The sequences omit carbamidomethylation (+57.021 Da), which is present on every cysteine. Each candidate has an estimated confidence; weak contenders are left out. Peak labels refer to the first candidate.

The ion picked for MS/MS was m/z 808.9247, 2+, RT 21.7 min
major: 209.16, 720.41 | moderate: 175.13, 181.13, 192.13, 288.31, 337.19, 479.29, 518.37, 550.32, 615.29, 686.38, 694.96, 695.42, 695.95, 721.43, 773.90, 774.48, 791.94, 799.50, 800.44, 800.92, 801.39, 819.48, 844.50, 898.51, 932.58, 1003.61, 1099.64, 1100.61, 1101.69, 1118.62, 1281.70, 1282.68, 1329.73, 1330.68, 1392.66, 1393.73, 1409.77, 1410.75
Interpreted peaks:
* 175.13 = y1
* 288.31 = y2
* 518.37 = y4
* 550.32 = b9++
* 615.29 = y5-H2O
* 694.96 = y11++
* 844.50 = y7
* 1099.64 = b9
* 1100.61 = b9 13C
* 1329.73 = b11
* 1330.68 = b11 13C
Match: IDFIQRPNDTEIR - high
PTMs: none
Chemical formula: C70H113N21O23
Monoisotopic mass: 1615.8318 Da
Precursor mass error: +1.9 ppm
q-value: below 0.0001
Protein's organism: Nitrosopumilus maritimus
Precursor neutral mass: 1615.835 Da
Order not fixed by the main ion series: I1-D2, F3-R6, P7-D9, T10-E11

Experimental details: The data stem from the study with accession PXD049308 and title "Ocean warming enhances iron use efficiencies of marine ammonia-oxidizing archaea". The sample analysed here came from Nitrosopumilus maritimus SCM1. The study asks how growth temperature and iron availability interact to shape iron requirements and iron use efficiency in the marine ammonia-oxidizing archaeon Nitrosopumilus maritimus SCM1. Cultures were grown at 23, 27 and 32 °C under low-iron (250 nM) and high-iron (1.25 µM) conditions, and whole-cell proteomes were compared. Recorded for this sample: strain: SCM1; material: whole cells; medium: trace metal clean medium with 1 mM ammonia. The digestion used trypsin. Spectrometer: Orbitrap Fusion. Expect fragment mass errors of up to 0.5 m/z.